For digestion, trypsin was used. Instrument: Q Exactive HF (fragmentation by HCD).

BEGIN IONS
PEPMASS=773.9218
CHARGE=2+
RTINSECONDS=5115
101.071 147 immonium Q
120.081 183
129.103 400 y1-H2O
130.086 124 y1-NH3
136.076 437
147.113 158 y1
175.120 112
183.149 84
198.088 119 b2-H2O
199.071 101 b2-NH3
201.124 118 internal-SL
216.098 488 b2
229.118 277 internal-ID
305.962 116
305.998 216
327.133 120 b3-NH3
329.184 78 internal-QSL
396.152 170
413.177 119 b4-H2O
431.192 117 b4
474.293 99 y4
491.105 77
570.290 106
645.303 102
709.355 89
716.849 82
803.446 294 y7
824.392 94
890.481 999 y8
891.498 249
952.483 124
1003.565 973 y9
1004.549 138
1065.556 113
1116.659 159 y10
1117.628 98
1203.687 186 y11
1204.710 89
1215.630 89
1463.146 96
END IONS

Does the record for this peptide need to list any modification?
No modifications to list.

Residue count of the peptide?
14 residues.

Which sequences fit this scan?
TNQSLISTIDEVVK
Posterior probability: 99%

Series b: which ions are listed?
b2 and b4.